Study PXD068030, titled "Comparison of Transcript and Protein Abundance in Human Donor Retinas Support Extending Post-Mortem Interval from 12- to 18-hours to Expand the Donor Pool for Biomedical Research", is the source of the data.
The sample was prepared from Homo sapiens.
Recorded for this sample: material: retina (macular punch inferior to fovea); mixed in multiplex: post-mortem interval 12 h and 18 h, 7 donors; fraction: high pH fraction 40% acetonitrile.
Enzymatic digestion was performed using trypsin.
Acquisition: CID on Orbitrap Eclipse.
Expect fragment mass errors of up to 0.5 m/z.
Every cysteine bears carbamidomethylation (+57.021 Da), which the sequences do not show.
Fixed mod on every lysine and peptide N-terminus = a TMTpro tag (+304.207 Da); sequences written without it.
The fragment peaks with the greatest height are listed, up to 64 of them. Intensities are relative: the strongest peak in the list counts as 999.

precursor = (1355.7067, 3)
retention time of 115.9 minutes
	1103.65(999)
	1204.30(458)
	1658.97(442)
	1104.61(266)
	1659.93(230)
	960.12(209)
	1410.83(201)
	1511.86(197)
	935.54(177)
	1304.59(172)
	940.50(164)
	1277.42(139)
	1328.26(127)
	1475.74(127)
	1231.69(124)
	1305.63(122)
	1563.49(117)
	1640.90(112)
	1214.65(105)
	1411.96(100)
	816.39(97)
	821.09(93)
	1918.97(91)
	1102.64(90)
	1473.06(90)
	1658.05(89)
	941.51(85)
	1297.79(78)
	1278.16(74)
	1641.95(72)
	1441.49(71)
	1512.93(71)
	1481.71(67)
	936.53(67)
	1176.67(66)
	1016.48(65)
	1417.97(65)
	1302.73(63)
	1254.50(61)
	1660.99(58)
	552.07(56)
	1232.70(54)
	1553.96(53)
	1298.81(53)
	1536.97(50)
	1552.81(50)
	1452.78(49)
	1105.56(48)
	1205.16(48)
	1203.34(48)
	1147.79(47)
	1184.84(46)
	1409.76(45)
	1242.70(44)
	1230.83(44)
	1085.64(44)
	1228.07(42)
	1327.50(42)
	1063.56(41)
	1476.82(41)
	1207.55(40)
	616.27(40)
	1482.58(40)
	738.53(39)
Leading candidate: LGSNTYPFLLTFPDYLPCSVMLQPAPQDSGK
Assignment confidence: high, 90%
Modifications: only the fixed ones
Chemical formula: C174[13C]14H288N38[15N]4O53S2
Calculated mass: 4064.0924 Da
Precursor mass error: +1.4 ppm
Measured neutral mass: 4064.098 Da
Order not shown by the fragments: L1-Y6, P7-F8, P13-Y15, P17-V20, M21-L22, P24-A25, P26-K31
Peak annotations: 1103.65 = y(8), 1204.30 = y(19)^2, 1658.97 = b(12), 1104.61 = y(8) M+1, 1659.93 = b(12) M+1, 960.12 = y(15)^2, 1410.83 = b(10), 1511.86 = b(11), 935.54 = y(6), 940.50 = b(6), 1277.42 = y(20)^2, 1328.26 = y(21)^2, 1475.74 = y(11), 1231.69 = y(9), 1563.49 = y(25)^2, 1640.90 = b(12)-18, 1214.65 = y(9)-17, 1411.96 = b(10) M+1, 1918.97 = y(15), 1473.06 = b(23)-18^2, 941.51 = b(6) M+1, 1297.79 = b(9), 1441.49 = y(23)^2, 1512.93 = b(11) M+1, 1481.71 = b(23)^2, 936.53 = y(6) M+1, 1016.48 = y(16)^2, 1417.97 = b(22)^2, 1232.70 = y(9) M+1, 1298.81 = b(9) M+1, 1085.64 = y(8)-18, 1476.82 = y(11) M+1, 616.27 = y(9)^2, 738.53 = y(11)^2